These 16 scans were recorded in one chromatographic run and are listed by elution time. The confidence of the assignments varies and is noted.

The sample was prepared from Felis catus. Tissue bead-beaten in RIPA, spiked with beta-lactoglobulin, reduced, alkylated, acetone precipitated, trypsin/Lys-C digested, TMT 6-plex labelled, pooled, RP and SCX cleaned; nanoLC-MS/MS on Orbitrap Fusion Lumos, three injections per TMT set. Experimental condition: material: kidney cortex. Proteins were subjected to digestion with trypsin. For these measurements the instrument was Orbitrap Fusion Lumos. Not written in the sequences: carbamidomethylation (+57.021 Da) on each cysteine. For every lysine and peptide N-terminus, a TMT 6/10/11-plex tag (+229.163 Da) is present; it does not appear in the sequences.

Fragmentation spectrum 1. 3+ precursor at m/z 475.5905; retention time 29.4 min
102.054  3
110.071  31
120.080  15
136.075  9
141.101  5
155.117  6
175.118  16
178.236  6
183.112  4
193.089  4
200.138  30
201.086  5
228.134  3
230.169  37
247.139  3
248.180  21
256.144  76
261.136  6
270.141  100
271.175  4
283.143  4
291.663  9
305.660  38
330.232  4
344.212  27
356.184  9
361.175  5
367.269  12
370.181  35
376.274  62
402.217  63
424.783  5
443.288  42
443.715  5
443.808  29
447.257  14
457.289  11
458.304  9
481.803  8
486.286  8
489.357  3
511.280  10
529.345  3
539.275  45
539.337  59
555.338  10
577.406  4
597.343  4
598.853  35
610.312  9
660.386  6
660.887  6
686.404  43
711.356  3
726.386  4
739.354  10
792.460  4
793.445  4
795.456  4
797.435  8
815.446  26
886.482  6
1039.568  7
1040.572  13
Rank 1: GDHAEFYK - near certain
Modifications: only the fixed ones
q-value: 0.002
Precursor neutral mass: 1423.750 Da
Cleavage: one end was not made by the enzyme
Stretches of unproven order: G1-D2
Assignments: 376.274: y1 | 539.337: y2 | 686.404: y3 | 815.446: y4 | 886.482: y5 | 402.217: b2 | 539.275: b3 | 270.141: b3(2+) | 610.312: b4 | 305.660: b4(2+) | 739.354: b5 | 370.181: b5(2+) | 443.715: b6(2+) | 797.435: y4-H2O | 261.136: b3-H2O(2+) | 361.175: b5-H2O(2+) | 511.280: a3 | 711.356: a5 | 201.086: internal-AE | 102.054: imm(E) | 110.071: imm(H) | 120.080: imm(F) | 136.075: imm(Y) | 230.169: tag ion

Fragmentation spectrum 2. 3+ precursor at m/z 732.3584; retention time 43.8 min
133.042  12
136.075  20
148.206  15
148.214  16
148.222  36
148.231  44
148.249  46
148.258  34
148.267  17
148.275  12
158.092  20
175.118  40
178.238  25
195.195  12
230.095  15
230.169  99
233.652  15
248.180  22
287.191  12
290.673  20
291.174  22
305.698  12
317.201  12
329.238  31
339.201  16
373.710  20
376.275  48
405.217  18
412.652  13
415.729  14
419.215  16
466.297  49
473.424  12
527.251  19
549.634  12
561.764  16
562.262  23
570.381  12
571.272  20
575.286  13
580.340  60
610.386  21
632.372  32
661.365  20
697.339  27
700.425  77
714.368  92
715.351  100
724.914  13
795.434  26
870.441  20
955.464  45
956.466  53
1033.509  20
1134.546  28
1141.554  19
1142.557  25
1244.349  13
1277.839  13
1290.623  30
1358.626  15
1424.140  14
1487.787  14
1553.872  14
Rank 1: VHNPCTDSVCYSVAVTR isolated at M+1 - near certain
Modifications: only the fixed ones
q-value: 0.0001
Precursor neutral mass: 2194.053 Da (M+1 peak)
Stretches of unproven order: T6-D7, S8-V9, S12-T16
Assignments: 175.118: y1 | 632.372: y6 | 795.434: y7 | 955.464: y8 | 329.238: b1 | 466.297: b2 | 233.652: b2(2+) | 580.340: b3 | 290.673: b3(2+) | 339.201: b4(2+) | 419.215: b5(2+) | 527.251: b7(2+) | 158.092: y1-NH3 | 561.764: b8-H2O(2+) | 133.042: imm(C(cam)) | 136.075: imm(Y) | 230.169: tag ion | 291.174: b3(2+) iso1 | 562.262: b8-H2O(2+) iso1 | 956.466: y8 iso1

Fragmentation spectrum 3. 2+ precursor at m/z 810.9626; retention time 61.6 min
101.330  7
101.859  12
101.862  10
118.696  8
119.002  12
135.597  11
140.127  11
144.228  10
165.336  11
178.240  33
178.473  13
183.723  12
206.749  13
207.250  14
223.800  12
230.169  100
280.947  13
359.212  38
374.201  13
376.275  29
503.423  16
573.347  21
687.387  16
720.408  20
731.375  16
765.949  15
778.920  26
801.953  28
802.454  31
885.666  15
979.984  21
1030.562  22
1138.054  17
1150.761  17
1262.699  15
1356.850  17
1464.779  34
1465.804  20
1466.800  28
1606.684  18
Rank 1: ELTNTLQ[Deamidated]NTK - very likely / ELTNTLQN[Deamidated]TK - long shot
The doubt is over which residue is modified.
Modifications: deamidation on Q7
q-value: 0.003
Precursor neutral mass: 1619.911 Da
Stretches of unproven order: L2-T3, T5-L6, N8-T9
Assignments (top candidate): 376.275: y1 | 720.408: y4 | 359.212: b1 | 573.347: b3 | 687.387: b4 | 1030.562: b7 | 801.953: p-H2O(2+) | 802.454: p-NH3(2+) | 230.169: tag ion

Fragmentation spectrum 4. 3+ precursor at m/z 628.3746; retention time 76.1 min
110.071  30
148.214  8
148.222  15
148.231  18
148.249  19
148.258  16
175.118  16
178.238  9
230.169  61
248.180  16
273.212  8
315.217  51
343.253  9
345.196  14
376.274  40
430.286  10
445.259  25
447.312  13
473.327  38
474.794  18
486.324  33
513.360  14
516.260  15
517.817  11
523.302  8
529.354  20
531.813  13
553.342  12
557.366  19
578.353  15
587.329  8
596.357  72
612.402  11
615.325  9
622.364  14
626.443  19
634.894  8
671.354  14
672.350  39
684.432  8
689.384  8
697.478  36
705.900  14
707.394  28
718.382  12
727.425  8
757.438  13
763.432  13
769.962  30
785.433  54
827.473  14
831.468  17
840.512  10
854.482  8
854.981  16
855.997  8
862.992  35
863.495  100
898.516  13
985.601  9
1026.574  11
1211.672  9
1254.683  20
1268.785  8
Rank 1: DGNVGLIQLN[Deamidated]RPK - near certain
Modifications: deamidation on N10
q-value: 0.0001
Precursor neutral mass: 1882.102 Da
Stretches of unproven order: G2-N3, L9-N10
Assignments: 376.274: y1 | 473.327: y2 | 315.217: y3(2+) | 985.601: y6 | 1268.785: y9 | 634.894: y9(2+) | 684.432: y10(2+) | 769.962: y12(2+) | 345.196: b1 | 516.260: b3 | 615.325: b4 | 672.350: b5 | 785.433: b6 | 898.516: b7 | 1026.574: b8 | 1254.683: b10 | 705.900: b11(2+) | 612.402: y3-NH3 | 727.425: y4-NH3 | 840.512: y5-NH3 | 587.329: a4 | 757.438: a6 | 622.364: p-H2O(3+) | 230.169: tag ion

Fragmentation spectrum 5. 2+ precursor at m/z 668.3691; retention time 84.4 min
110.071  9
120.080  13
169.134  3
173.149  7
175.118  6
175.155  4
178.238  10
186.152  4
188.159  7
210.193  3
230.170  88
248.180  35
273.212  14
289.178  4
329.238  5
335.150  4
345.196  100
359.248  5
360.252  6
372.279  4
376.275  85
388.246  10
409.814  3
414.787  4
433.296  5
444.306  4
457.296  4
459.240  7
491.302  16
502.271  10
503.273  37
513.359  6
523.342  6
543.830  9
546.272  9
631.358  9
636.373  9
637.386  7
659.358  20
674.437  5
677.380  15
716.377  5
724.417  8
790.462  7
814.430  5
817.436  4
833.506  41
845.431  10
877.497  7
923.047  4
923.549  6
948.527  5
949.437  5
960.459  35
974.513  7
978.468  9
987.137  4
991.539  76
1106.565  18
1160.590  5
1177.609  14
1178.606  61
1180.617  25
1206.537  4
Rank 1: N[Deamidated]NSLWDK - near certain
Modifications: deamidation on N1
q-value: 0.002
Precursor neutral mass: 1334.724 Da
Stretches of unproven order: none
Assignments: 376.275: y1 | 491.302: y2 | 677.380: y3 | 790.462: y4 | 877.497: y5 | 991.539: y6 | 345.196: b1 | 459.240: b2 | 546.272: b3 | 659.358: b4 | 845.431: b5 | 960.459: b6 | 359.248: y1-NH3 | 974.513: y6-NH3 | 631.358: a4 | 817.436: a5 | 230.170: tag ion

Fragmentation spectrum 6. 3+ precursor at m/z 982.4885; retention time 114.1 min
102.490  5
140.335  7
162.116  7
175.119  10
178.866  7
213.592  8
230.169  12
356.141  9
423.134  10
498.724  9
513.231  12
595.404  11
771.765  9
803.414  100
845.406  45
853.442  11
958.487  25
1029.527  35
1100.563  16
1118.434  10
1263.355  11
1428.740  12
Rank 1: EVEEELAASGGQSPTGEQIPQFQQR isolated at M+1 - very likely
Modifications: only the fixed ones
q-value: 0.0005
Precursor neutral mass: 2944.444 Da (M+1 peak)
Stretches of unproven order: E1-E5, S9-I19, P20-Q24
Assignments: 175.119: y1 | 803.414: y6 | 845.406: b5 | 958.487: b6 | 1029.527: b7 | 1100.563: b8 | 513.231: internal-PTGEQ | 230.169: tag ion

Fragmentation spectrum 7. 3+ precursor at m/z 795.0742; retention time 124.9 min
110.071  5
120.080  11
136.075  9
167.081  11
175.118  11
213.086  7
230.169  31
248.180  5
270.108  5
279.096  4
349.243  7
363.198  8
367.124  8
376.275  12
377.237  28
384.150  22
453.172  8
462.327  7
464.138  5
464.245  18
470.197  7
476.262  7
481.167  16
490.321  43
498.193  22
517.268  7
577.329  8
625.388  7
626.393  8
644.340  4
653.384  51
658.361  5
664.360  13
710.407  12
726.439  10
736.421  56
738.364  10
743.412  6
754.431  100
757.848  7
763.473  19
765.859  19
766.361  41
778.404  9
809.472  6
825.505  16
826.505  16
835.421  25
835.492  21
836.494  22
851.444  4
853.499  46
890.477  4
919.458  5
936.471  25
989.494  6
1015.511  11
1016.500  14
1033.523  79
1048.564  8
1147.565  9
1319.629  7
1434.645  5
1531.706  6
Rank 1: FLYTVPN[Deamidated]GNNPTGNSLTTSR - toss-up / FLYTVPNGN[Deamidated]NPTGNSLTTSR - long shot
The doubt is over which residue is modified.
Precursor neutral mass: 2382.201 Da
Assignments (top candidate): 175.118: y1 | 363.198: y3 | 464.245: y4 | 577.329: y5 | 664.360: y6 | 778.404: y7 | 835.421: y8 | 936.471: y9 | 1033.523: y10 | 517.268: y10(2+) | 1147.565: y11 | 765.859: y15(2+) | 377.237: b1 | 490.321: b2 | 653.384: b3 | 754.431: b4 | 853.499: b5 | 1015.511: y10-H2O | 1016.500: y10-NH3 | 736.421: b4-H2O | 835.492: b5-H2O | 349.243: a1 | 462.327: a2 | 625.388: a3 | 726.439: a4 | 825.505: a5 | 213.086: internal-PN[Deamidated] | 270.108: internal-PN[Deamidated]G | 384.150: internal-PN[Deamidated]GN | 498.193: internal-PN[Deamidated]GNN | 120.080: imm(F) | 136.075: imm(Y) | 230.169: tag ion | 826.505: a5 iso1 | 836.494: b5-H2O iso1

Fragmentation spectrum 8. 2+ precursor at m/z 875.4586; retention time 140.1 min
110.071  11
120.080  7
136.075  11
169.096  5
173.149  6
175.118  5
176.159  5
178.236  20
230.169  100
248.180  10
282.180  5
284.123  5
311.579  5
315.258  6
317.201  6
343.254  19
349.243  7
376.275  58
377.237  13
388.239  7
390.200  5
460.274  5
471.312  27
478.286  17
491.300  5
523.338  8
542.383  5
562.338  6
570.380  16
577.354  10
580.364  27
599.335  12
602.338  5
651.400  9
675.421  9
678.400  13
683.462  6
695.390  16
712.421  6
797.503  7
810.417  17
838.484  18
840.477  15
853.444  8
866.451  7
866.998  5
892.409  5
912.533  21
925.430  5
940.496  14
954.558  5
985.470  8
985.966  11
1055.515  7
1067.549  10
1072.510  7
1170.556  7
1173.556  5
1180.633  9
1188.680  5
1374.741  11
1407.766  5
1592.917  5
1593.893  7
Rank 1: FTVTFDN[Deamidated]DGFK - near certain
Modifications: deamidation on N7
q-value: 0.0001
Precursor neutral mass: 1748.903 Da
Stretches of unproven order: F5-D6
Assignments: 376.275: y1 | 523.338: y2 | 580.364: y3 | 695.390: y4 | 810.417: y5 | 1072.510: y7 | 1173.556: y8 | 377.237: b1 | 478.286: b2 | 577.354: b3 | 678.400: b4 | 940.496: b6 | 1055.515: b7 | 1170.556: b8 | 460.274: b2-H2O | 349.243: a1 | 866.451: p-H2O(2+) | 120.080: imm(F) | 230.169: tag ion

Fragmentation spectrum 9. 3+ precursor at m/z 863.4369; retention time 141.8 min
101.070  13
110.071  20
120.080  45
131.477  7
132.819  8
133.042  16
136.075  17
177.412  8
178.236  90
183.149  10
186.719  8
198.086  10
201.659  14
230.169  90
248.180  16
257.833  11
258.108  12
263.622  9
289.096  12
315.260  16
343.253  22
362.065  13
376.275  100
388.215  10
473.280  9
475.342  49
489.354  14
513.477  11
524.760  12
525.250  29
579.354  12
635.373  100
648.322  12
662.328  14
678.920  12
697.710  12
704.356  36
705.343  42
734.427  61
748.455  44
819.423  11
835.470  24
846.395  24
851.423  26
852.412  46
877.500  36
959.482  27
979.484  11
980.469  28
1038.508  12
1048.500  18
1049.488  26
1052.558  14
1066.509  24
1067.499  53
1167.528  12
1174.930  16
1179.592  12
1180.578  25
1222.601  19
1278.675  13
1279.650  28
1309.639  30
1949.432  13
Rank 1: LCGSGFQ[Deamidated]SIVSGCQEICVK - toss-up
Precursor neutral mass: 2587.289 Da
Assignments: 376.275: y1 | 475.342: y2 | 635.373: y3 | 748.455: y4 | 877.500: y5 | 1222.601: y8 | 1309.639: y9 | 343.253: b1 | 704.356: b5 | 851.423: b6 | 980.469: b7 | 1067.499: b8 | 1180.578: b9 | 1279.650: b10 | 1049.488: b8-H2O | 315.260: a1 | 258.108: internal-QE | 289.096: internal-CQ | 101.070: imm(Q) | 120.080: imm(F) | 133.042: imm(C(cam)) | 230.169: tag ion

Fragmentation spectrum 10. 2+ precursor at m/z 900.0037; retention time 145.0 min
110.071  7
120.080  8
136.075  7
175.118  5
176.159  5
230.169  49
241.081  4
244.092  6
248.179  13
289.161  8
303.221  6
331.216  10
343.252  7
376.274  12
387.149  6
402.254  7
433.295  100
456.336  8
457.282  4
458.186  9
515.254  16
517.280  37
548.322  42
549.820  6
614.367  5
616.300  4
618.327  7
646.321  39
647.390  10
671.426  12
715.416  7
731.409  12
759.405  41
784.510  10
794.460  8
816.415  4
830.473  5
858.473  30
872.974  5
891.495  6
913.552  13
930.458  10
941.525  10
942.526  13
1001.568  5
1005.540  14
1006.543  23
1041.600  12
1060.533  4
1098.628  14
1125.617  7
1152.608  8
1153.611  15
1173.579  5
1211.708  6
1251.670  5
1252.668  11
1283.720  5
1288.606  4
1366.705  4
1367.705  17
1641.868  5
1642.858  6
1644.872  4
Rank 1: TADELVFFVN[Deamidated]GK - near certain
Modifications: deamidation on N10
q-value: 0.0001
Precursor neutral mass: 1797.993 Da
Stretches of unproven order: none
Assignments: 376.274: y1 | 433.295: y2 | 548.322: y3 | 647.390: y4 | 794.460: y5 | 941.525: y6 | 331.216: b1 | 402.254: b2 | 517.280: b3 | 646.321: b4 | 759.405: b5 | 858.473: b6 | 1005.540: b7 | 1152.608: b8 | 1251.670: b9 | 1366.705: b10 | 303.221: a1 | 618.327: a4 | 731.409: a5 | 830.473: a6 | 120.080: imm(F) | 230.169: tag ion

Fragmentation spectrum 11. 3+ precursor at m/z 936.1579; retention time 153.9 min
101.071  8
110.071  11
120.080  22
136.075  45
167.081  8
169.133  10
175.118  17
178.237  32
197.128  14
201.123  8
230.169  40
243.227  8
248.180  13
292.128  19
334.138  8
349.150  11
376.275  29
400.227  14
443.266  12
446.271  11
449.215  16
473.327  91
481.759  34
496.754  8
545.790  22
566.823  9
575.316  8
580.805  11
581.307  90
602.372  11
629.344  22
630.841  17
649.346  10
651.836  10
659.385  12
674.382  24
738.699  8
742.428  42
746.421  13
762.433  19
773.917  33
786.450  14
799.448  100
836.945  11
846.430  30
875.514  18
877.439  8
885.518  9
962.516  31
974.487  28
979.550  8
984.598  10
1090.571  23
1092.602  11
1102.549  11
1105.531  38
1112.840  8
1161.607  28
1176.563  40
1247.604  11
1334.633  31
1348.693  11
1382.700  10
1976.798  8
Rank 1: AYGAGLLSSFGELQYCLSGEPK isolated at M+1 - very likely
Modifications: only the fixed ones
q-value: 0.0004
Precursor neutral mass: 2805.452 Da (M+1 peak)
Stretches of unproven order: A1-G5, S8-E12, L13-L17
Assignments: 376.275: y1 | 473.327: y2 | 602.372: y3 | 659.385: y4 | 746.421: y5 | 649.346: b5 | 762.433: b6 | 875.514: b7 | 1382.700: b12 | 292.128: internal-YGA | 334.138: internal-FGE | 349.150: internal-YGAG | 101.071: imm(Q) | 120.080: imm(F) | 136.075: imm(Y) | 230.169: tag ion

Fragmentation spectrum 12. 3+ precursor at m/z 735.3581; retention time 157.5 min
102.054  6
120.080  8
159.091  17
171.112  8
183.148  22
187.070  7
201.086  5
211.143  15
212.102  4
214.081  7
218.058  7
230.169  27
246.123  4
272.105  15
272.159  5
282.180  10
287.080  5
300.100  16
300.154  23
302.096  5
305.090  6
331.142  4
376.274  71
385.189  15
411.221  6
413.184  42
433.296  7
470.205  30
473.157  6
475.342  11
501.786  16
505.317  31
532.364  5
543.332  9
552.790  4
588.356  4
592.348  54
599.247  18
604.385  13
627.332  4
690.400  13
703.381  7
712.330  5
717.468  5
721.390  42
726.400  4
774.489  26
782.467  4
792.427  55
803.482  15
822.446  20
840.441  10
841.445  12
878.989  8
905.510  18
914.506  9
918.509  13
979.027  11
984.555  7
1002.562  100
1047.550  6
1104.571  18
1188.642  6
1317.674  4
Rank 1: VASSSLGM[Oxidation]GPQHAMQ[Deamidated]TAER - long shot / VASSSLGM[Oxidation]GPQ[Deamidated]HAMQTAER - long shot
Precursor neutral mass: 2203.052 Da
Assignments (top candidate): 102.054: imm(E) | 230.169: tag ion

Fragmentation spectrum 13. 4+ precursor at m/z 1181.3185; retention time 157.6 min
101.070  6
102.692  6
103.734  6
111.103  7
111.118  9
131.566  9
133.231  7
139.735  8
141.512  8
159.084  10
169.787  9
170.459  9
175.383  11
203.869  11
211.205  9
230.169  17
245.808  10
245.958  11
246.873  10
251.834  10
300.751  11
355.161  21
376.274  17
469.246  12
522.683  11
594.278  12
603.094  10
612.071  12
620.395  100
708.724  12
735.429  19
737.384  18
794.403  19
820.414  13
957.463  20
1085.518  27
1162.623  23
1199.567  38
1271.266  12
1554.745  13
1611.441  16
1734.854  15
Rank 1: MTFQGYQNIQNWPENTNFCFEPEQLVNPTQTDPFK isolated at M+1 - very likely
Modifications: only the fixed ones
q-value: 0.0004
Precursor neutral mass: 4721.245 Da (M+1 peak)
Stretches of unproven order: M1-Q4, I9-N11, W12-N27, P28-T31, P33-F34
Assignments: 376.274: y1 | 620.395: y3 | 735.429: y4 | 1162.623: y8 | 737.384: b4 | 794.403: b5 | 957.463: b6 | 1085.518: b7 | 1199.567: b8 | 1554.745: b11 | 355.161: internal-PEQ | 101.070: imm(Q) | 230.169: tag ion

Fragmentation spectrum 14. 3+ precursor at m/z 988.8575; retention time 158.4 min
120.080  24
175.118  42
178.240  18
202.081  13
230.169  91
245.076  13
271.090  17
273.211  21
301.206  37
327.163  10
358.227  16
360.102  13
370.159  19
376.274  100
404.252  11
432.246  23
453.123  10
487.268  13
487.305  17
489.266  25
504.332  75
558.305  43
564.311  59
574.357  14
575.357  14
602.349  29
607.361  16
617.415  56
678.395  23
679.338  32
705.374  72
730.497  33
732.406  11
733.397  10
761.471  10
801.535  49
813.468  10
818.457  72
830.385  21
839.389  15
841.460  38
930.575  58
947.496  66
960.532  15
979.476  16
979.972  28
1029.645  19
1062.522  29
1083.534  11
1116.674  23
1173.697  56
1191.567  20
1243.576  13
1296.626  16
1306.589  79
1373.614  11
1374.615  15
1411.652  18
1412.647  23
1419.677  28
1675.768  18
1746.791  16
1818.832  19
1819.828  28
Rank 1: QEAFLEDEDLGNSLGSVEALLQK isolated at M+1 - near certain
Modifications: only the fixed ones
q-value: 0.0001
Precursor neutral mass: 2963.551 Da (M+1 peak)
Stretches of unproven order: G11-L14
Assignments: 376.274: y1 | 504.332: y2 | 617.415: y3 | 730.497: y4 | 801.535: y5 | 930.575: y6 | 1029.645: y7 | 1116.674: y8 | 1173.697: y9 | 358.227: b1 | 487.268: b2 | 558.305: b3 | 705.374: b4 | 818.457: b5 | 947.496: b6 | 1062.522: b7 | 1191.567: b8 | 1306.589: b9 | 1419.677: b10 | 487.305: y2-NH3 | 202.081: internal-NS | 245.076: internal-ED | 360.102: internal-DED | 120.080: imm(F) | 230.169: tag ion

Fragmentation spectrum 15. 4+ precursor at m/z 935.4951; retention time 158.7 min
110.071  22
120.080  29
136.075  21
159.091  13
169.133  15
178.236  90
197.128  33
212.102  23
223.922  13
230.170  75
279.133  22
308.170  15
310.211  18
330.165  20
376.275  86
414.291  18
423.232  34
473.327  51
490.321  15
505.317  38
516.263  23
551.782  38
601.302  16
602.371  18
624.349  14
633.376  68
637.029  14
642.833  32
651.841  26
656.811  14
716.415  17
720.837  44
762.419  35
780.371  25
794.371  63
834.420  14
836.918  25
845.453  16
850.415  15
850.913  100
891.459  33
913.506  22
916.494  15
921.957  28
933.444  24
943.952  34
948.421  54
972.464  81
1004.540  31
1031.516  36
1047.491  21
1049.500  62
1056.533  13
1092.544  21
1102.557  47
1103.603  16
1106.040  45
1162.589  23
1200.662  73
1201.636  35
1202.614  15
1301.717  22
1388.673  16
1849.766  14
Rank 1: DSNTWDVHQQFLWGPGLLITPVLEEGAEK isolated at M+1 - near certain
Modifications: only the fixed ones
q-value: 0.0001
Precursor neutral mass: 3737.951 Da (M+1 peak)
Stretches of unproven order: D1-D6, H8-Q9, P15-G16, G26-A27
Assignments: 376.275: y1 | 505.317: y2 | 633.376: y4 | 762.419: y5 | 891.459: y6 | 1004.540: y7 | 1103.603: y8 | 1200.662: y9 | 1301.717: y10 | 948.421: b6 | 1047.491: b7 | 656.811: b9(2+) | 720.837: b10(2+) | 794.371: b11(2+) | 850.913: b12(2+) | 943.952: b13(2+) | 972.464: b14(2+) | 1049.500: b16(2+) | 1106.040: b17(2+) | 1162.589: b18(2+) | 169.133: internal-PV-CO | 197.128: internal-PV | 212.102: internal-GPG | 310.211: internal-PVL | 110.071: imm(H) | 120.080: imm(F) | 159.091: imm(W) | 230.170: tag ion

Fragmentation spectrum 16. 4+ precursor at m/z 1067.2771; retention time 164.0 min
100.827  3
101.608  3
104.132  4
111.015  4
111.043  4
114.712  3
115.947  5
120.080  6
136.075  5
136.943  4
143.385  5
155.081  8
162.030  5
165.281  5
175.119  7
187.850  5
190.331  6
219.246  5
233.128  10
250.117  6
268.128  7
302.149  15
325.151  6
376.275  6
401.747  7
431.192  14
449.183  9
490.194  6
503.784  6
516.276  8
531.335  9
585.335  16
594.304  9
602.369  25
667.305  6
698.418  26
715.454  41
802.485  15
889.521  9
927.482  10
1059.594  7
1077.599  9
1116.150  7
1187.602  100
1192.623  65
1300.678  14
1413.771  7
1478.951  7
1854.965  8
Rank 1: TLSAISSSTDPTSYEGFGPFM[Oxidation]PGFEIIPYNDLPALER isolated at M+1 - toss-up / TLSAISSSTDPTSYEGFGPFMP[Oxidation]GFEIIPYNDLPALER isolated at M+1 - long shot
The doubt is over which residue is modified.
Precursor neutral mass: 4265.079 Da (M+1 peak)
Assignments (top candidate): 175.119: y1 | 585.335: y5 | 698.418: y6 | 927.482: y8 | 1187.602: y10 | 594.304: y10(2+) | 1300.678: y11 | 1413.771: y12 | 531.335: b3 | 602.369: b4 | 715.454: b5 | 802.485: b6 | 889.521: b7 | 1077.599: b9 | 1192.623: b10 | 1059.594: b9-H2O | 155.081: internal-GP | 302.149: internal-FGP | 431.192: internal-PGFE | 449.183: internal-GPFM[Oxidation] | 490.194: internal-PYND | 120.080: imm(F) | 136.075: imm(Y)